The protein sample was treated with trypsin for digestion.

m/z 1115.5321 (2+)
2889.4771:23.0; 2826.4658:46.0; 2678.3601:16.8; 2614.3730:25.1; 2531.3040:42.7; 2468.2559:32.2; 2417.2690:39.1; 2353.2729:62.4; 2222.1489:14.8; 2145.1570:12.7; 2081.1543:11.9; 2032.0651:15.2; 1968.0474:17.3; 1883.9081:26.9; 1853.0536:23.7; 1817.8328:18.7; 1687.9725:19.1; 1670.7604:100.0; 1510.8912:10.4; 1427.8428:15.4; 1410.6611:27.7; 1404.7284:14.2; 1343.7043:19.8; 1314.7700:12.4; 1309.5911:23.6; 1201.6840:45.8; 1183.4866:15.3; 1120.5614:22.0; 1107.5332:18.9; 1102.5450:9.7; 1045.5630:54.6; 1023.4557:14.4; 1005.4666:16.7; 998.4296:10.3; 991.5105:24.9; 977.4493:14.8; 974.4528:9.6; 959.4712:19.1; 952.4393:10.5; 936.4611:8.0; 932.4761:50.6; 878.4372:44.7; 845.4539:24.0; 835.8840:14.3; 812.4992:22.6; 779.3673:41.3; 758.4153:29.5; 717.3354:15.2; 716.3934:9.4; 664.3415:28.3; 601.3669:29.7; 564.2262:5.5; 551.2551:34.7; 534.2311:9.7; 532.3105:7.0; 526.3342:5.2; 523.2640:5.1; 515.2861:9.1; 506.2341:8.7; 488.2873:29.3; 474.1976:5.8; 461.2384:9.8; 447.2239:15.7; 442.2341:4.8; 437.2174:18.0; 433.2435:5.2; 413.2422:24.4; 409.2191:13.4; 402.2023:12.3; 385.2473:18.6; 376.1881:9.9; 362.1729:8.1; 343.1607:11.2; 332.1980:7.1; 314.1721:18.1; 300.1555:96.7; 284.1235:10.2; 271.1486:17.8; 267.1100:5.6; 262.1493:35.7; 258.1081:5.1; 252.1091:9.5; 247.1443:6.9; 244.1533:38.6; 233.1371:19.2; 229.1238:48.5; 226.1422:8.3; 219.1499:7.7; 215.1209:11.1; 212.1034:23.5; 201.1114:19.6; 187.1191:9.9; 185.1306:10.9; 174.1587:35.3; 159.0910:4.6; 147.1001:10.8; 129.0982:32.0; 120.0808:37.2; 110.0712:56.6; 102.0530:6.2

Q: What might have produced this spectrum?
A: VEALFPYTSDFEDDLPFPK (99%)

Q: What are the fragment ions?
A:
120.08,Imm-F
300.16,b3
314.17,internal-EAL
332.20,internal-ALF
362.17,internal-PYT
385.25,a4
413.24,b4
461.24,internal-EALF
488.29,y4
601.37,y5
716.39,y6
835.88,y14^2
1107.53,y9
1309.59,y11
1410.66,y12
1670.76,y14
1817.83,y15

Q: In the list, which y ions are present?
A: y4, y5, y6, y9, y11, y12, y14 and y15.

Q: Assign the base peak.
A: The signal at m/z 1670.7604 is annotated y14: the last 14 residues (PYTSDFEDDLPFPK), charge 1+.